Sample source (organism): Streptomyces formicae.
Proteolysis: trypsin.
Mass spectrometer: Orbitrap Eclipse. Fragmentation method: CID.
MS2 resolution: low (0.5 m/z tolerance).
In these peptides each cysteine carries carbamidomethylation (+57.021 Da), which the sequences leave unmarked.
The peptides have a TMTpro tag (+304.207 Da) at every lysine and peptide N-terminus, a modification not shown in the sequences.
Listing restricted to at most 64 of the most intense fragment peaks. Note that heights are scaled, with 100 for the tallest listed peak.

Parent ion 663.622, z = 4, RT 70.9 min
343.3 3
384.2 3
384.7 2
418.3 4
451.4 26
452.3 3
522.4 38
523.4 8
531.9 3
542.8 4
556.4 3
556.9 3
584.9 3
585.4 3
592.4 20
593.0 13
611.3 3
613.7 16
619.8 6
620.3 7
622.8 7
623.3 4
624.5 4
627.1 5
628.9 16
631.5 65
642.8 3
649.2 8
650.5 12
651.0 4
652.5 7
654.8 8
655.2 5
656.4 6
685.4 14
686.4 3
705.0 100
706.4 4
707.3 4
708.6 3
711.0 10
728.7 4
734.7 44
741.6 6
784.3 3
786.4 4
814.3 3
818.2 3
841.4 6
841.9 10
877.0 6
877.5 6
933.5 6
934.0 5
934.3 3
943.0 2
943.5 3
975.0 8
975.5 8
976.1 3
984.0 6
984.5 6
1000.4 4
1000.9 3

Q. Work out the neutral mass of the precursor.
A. It is 2650.459 Da, since (m/z − 1.00728) × 4 gives that value.

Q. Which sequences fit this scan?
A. DGGRPALIVPNDQDLTYAK, probability 99%

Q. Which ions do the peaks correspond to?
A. 451.4 y1, 522.4 y2, 685.4 y3, 786.4 y4, 734.7 y10++, 592.4 b9++, 975.5 b16-NH3++ or b16-H2O++, 452.3 y1 isotope, 523.4 y2 isotope